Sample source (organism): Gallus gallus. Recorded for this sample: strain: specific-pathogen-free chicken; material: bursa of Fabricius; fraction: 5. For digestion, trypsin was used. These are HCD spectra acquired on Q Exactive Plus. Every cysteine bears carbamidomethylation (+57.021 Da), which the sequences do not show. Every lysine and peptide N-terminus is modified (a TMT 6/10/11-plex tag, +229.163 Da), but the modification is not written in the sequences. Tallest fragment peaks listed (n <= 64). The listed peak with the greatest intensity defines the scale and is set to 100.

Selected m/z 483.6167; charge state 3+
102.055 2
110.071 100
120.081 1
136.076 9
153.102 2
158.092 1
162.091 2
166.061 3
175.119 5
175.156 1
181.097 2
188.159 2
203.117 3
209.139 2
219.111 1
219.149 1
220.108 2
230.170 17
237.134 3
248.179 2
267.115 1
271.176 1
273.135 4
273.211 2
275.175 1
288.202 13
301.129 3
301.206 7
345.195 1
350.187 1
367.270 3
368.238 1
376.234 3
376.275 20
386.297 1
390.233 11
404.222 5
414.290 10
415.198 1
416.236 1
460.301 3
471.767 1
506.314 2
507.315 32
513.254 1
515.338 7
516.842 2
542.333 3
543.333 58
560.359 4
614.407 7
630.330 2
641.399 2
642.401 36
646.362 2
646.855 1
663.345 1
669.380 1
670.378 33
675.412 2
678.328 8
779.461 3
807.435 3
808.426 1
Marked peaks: 376.275: y1+ +K; 507.315: y2+ +M; 670.378: y3+ +Y; 807.435: y4+ +H; 404.222: y4++; 301.206: b1+ +A; 414.290: b2+ +L; 543.333: b3+ +E; 642.401: b4+ +V; 779.461: b5+ +H; 390.233: b5++; 471.767: b6++ +Y; 273.211: a1+; 386.297: a2+; 515.338: a3+; 614.407: a4+; 209.139: internal VH-CO; 237.134: internal VH; 273.135: internal HY-CO; 301.129: internal HY; 102.055: immonium E; 110.071: immonium H; 136.076: immonium Y; 230.170: tag ion
Matches:
1) ALEVHYMK [0.99]
Modifications: only the fixed ones | Error: +1.4 ppm | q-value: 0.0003 | Order not fixed by the main ion series: none